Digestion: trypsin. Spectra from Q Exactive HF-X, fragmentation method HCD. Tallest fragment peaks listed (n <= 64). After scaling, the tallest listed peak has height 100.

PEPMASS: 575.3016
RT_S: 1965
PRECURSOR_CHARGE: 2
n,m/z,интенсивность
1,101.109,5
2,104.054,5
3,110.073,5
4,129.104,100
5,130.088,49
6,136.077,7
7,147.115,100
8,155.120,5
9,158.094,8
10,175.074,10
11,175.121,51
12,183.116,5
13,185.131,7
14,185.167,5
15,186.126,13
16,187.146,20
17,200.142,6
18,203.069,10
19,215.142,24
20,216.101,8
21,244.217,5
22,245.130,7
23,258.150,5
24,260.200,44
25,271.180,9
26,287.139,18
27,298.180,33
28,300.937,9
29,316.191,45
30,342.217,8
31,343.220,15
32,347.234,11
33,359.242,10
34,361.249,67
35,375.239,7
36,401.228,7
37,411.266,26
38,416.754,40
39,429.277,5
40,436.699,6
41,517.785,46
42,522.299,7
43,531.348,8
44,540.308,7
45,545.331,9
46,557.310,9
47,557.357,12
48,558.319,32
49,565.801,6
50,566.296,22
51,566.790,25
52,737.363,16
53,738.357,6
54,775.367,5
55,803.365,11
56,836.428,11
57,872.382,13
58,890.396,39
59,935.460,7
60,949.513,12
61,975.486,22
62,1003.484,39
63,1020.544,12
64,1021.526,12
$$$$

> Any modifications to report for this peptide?
No modifications to list.

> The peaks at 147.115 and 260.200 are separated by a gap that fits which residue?
The distance between the peaks is 113.085, which fits the residue mass of leucine or isoleucine (L/I), 113.084.

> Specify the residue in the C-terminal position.
Lysine, written K.

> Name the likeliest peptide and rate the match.
DSDDRLTSLK [firm]

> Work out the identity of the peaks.
y1-H2O 129.104 | y1 147.115 | y1-NH3 130.088 | y9 2+ 517.785 | y2 260.200 | y7 2+ 416.754 | b9 1003.484 | b8 890.396 | precursor-NH3 2+ 566.790 | precursor-H2O 2+ 566.296 | a9 975.486 | b8-H2O 872.382 | y3 347.234 | b7 803.365 | a2 175.074 | y6 2+ 359.242 | b2 203.069 | b8-H2O 2+ 436.699 | a7 775.367 | imm(K) 101.109